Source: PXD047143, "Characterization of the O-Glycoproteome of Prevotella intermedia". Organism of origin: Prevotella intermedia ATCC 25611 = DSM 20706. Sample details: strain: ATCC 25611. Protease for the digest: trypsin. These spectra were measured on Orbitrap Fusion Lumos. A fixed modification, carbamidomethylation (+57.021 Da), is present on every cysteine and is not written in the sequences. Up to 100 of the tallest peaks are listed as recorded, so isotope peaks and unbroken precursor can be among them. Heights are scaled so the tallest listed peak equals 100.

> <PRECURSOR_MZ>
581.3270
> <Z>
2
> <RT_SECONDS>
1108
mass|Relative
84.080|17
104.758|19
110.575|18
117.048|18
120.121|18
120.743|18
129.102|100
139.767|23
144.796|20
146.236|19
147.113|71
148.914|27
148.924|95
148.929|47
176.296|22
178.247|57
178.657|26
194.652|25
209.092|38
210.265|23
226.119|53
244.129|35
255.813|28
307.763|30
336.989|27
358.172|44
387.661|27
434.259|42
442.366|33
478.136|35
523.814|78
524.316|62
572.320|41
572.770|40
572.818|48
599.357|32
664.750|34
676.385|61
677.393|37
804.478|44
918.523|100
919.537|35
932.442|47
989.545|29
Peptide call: DKNKLESTVK (99%)
Formula: C49H88N14O18; Calculated mass: 1160.6401 Da; Error: -0.6 ppm; Share of listed intensity explained: 50%; Bonds covered: 7 of 9; Precursor neutral mass: 1160.639 Da; Order not shown by the fragments: S7-V9
Annotation:
y8 918.523
y1-H2O 129.102
y9++ 523.814
y1 147.113
y9++ iso1 524.316
y6 676.385
b2-H2O 226.119
p-NH3++ 572.818
b3 358.172
y7 804.478
y4 434.259
p-H2O++ 572.320
y6 iso1 677.393
b2 244.129
b5 599.357
imm. K-NH3 84.080